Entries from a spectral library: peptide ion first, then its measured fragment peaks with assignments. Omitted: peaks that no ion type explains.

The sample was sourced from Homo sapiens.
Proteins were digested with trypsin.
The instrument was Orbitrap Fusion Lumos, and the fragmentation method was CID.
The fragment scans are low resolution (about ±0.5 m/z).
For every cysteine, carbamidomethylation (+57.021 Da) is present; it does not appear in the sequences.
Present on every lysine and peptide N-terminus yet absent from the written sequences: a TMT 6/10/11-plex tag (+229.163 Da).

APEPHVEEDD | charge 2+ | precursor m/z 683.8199
249.08 <4>(y2) 301.18 <7>(b1) 378.05 <3>(y3) 381.19 <43>(b5++) 430.73 <28>(b6++) 489.10 <3>(y4-H2O)
495.21 <52>(b7++) 499.29 <5>(a3) 507.18 <7>(y4) 527.28 <100>(b3) 559.72 <61>(b8++) 606.21 <9>(y5)
617.28 <86>(b9++) 624.37 <9>(b4) 674.79 <23>(precursor-H2O++) 743.25 <4>(y6) 761.40 <31>(b5) 822.28 <4>(y7-H2O)
832.48 <5>(a6) 840.32 <71>(y7) 841.39 <3>(y7 iso1) 860.45 <41>(b6) 861.57 <1>(b6 iso1) 989.48 <5>(b7)
1066.39 <7>(y9)
Confidence: 0.99

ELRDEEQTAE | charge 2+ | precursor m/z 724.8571
219.09 <2>(y2) 320.21 <2>(y3) 331.19 <4>(a1) 359.22 <12>(b1) 430.21 <3>(y4-H2O) 436.74 <16>(b5++)
448.17 <2>(y4) 472.27 <5>(b2) 501.31 <32>(b6++) 559.25 <3>(y5-H2O) 565.26 <32>(b7++) 611.35 <6>(b3-NH3)
615.73 <66>(b8++) 628.44 <9>(b3) 651.34 <100>(b9++) 716.02 <61>(precursor-H2O++) 743.38 <31>(b4) 744.26 <2>(b4 iso1)
855.44 <9>(b5-NH3) 872.52 <8>(b5) 977.38 <5>(y8) 984.47 <12>(b6-NH3) 1001.49 <13>(b6) 1002.37 <2>(b6 iso1)
1090.46 <18>(y9) 1091.28 <2>(y9 iso1) 1112.55 <7>(b7-NH3) 1129.53 <14>(b7) 1212.59 <2>(b8-H2O) 1213.51 <3>(b8-NH3)
1230.57 <6>(b8) 1301.63 <2>(b9)
Confidence: 0.99